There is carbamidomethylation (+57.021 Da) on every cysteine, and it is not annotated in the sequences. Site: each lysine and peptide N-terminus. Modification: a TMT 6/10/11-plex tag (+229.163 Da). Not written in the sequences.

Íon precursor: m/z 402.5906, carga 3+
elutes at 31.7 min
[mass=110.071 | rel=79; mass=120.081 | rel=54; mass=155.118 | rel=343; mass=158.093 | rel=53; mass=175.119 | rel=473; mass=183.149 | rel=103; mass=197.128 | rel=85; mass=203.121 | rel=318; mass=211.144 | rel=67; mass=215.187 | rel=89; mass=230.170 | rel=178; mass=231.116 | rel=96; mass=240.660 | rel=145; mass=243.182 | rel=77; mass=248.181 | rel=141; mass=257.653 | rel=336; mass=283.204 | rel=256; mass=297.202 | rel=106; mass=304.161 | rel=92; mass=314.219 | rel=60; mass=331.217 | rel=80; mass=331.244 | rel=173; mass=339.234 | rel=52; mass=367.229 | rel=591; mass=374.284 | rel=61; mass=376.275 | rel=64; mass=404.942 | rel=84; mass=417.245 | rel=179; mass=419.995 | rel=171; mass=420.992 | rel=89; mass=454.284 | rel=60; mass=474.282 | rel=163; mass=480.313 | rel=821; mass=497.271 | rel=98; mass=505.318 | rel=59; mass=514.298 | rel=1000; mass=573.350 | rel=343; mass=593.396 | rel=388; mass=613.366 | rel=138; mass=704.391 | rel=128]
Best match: HLLVPLER, confident, 99%
Mods: only the fixed ones
Elemental formula: C53[13C]4H97N14[15N]O13
Theoretical neutral mass: 1204.7495 Da
Precursor error: +0.4 ppm
Backbone bonds with an ion: 7 of 7
Protein: General secretion pathway protein GspE (DQK91_08705, A0A6P1ZHJ6)
Protein's organism: Oceanidesulfovibrio marinus
Precursor neutral mass: 1204.750 Da
Residues whose order the peaks leave open: none
Assignments: 110.071 H immonium, 158.093 y(1)-NH3, 175.119 y(1), 183.149 int PL-CO, 197.128 int VP, 211.144 int PL, 230.170 cleaved tag, 240.660 b(2)²⁺, 257.653 y(4)²⁺, 297.202 b(3)²⁺, 304.161 y(2), 339.234 a(1), 367.229 b(1), 417.245 y(3), 480.313 b(2), 497.271 y(4)-NH3, 514.298 y(4), 593.396 b(3), 613.366 y(5)

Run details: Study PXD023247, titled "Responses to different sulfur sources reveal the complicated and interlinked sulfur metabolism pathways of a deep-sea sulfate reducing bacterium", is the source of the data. This one is from Oceanidesulfovibrio marinus. Digestion of the proteins employed trypsin. Instrument: Q Exactive Plus; fragmentation: HCD.